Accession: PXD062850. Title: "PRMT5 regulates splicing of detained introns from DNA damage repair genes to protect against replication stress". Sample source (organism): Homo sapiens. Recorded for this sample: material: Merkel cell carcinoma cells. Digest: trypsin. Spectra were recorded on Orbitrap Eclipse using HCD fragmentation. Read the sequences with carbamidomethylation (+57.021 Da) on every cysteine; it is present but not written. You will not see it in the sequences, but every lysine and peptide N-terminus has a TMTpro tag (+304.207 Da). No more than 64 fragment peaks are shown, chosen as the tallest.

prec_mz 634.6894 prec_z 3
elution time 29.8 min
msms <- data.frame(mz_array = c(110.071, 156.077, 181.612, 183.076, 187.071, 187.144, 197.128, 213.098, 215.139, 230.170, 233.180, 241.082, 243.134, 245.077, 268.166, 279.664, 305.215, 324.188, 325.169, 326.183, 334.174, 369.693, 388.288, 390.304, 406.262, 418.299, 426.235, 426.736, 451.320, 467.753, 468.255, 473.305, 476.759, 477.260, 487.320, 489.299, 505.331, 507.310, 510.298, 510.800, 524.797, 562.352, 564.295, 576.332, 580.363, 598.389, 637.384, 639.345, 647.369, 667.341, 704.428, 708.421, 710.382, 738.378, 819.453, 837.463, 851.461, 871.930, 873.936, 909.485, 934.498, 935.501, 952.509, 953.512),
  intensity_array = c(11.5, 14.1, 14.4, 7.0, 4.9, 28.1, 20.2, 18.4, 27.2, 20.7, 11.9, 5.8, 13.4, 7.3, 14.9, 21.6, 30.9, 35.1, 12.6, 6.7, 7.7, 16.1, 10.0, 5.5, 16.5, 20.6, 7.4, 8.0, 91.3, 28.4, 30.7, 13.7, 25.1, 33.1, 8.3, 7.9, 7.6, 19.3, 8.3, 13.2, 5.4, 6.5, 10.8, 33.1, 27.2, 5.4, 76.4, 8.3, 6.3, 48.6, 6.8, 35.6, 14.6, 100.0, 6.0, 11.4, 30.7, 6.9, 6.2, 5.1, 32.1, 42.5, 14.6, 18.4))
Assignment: TTCALTLEAGEK
Confidence: 99%
Modified residues: only the fixed ones
Molecular formula: C69[13C]14H142N16[15N]4O27S
Theoretical neutral mass: 1901.0425 Da
Precursor mass error: +2.0 ppm
Intensity explained: 53%
Cleavages seen: 11 of 11
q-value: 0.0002
Source protein: Nesprin-2 (SYNE2, Q8WXH0)
Location: 5756-5767
Residues whose order the peaks leave open: none
Assignments: 451.320 is y1 | 580.363 is y2 | 637.384 is y3 | 708.421 is y4 | 837.463 is y5 | 406.262 is b1 | 507.310 is b2 | 667.341 is b3 | 738.378 is b4 | 851.461 is b5 | 952.509 is b6 | 562.352 is y2-H2O | 819.453 is y5-H2O | 489.299 is b2-H2O | 934.498 is b6-H2O | 639.345 is a3 | 710.382 is a4 | 187.071 is GE internal | 187.144 is LT-CO internal | 197.128 is LT-H2O internal | 215.139 is LT internal | 243.134 is LE internal | 305.215 is whole tag